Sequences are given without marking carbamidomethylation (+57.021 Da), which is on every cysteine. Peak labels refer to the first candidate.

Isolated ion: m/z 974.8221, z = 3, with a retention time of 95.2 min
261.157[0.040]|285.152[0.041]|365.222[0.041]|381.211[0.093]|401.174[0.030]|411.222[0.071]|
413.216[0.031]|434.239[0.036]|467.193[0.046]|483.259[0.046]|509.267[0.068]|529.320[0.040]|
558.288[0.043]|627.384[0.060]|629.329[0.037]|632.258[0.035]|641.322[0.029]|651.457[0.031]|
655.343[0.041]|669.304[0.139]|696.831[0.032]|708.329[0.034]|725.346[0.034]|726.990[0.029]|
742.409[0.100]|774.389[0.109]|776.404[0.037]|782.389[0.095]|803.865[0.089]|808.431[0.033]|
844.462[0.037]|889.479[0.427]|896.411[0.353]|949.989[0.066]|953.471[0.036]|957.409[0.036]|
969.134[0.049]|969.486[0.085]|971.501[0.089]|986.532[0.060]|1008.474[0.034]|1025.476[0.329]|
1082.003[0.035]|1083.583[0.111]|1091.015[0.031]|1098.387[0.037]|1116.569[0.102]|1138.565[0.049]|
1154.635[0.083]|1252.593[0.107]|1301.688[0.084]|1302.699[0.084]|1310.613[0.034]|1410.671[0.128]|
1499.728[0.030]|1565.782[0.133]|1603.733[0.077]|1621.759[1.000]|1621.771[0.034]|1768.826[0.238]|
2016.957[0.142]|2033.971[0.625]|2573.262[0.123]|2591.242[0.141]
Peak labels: 381.211: y3 +FSK; 509.267: y4 +Q; 669.304: y5 +C; 782.389: y6 +I; 1025.476: y8 +QD; 1138.565: y9 +L; 1252.593: y10 +N; 1410.671: y12 +TG; 1621.759: y14 +PN; 1768.826: y15 +F; 2033.971: y18 +PPA; 1091.015: y19^2 +F; 2591.242: y23; 261.157: b2 +FI; 627.384: b6; 742.409: b7 +D; 889.479: b8 +F; 986.532: b9 +P; 1083.583: b10 +P; 1154.635: b11 +A; 1301.688: b12 +F; 696.831: y12-18^2; 1603.733: y14-18; 2016.957: y18-17; 1008.474: y18-18^2; 1082.003: y19-18^2; 2573.262: y23-18; 969.134: prec-17^3; 285.152: internal-GNL; 411.222: internal-PVVD; 413.216: internal-FPPA; 558.288: internal-PVVDF; 655.343: internal-PVVDFP; 1302.699: b12+i
Interpretation: FIAPVVDFPPAFPNTGNLQDICQFSK
Match confidence: 0.99
Modified residues: only the fixed ones
Molecular formula: C136H200N32O38S
Calculated monoisotopic mass: 2921.4422 Da
Error: +0.8 ppm
Backbone bonds with an ion: 17 of 25
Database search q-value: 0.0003
Protein match: Extracellular matrix protein 1-like (LOC113060127, A0A6P6LJI8)
Precursor neutral mass: 2921.444 Da

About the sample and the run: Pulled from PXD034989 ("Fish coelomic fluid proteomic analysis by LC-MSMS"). Proteins were proteolysed with trypsin. The peptides were measured on timsTOF Pro.